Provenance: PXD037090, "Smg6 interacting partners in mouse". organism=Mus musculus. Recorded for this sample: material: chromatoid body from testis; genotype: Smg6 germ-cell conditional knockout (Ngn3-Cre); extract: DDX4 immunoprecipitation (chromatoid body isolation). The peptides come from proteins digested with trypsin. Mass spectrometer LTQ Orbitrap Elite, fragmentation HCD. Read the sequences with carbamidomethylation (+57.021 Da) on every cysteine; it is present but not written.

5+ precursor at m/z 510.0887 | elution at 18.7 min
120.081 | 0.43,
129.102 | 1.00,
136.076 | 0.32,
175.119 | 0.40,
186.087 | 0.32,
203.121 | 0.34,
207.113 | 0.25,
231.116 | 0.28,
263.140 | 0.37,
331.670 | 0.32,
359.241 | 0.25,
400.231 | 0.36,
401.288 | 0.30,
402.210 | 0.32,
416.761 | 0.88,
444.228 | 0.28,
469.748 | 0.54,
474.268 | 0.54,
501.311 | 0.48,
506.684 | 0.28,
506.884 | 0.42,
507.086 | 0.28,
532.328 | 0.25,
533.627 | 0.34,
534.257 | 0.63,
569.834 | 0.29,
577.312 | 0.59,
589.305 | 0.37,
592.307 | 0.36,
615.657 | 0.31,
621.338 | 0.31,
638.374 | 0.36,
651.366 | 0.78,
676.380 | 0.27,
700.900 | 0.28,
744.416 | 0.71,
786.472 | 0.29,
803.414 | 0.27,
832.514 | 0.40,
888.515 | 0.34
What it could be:
#1 KIANLLKPDKEIVQDGDHMIIR	possible, 60%
#2 something unlisted	possible, 40%
Labelled peaks: 175.12 -> y1, 401.29 -> y3, 506.68 -> parent-NH3^5, 506.88 -> parent-NH3^5 13C, 507.09 -> parent-NH3^5 13C2, 532.33 -> y4, 534.26 -> y9-NH3++, 589.31 -> y15+++, 592.31 -> y10++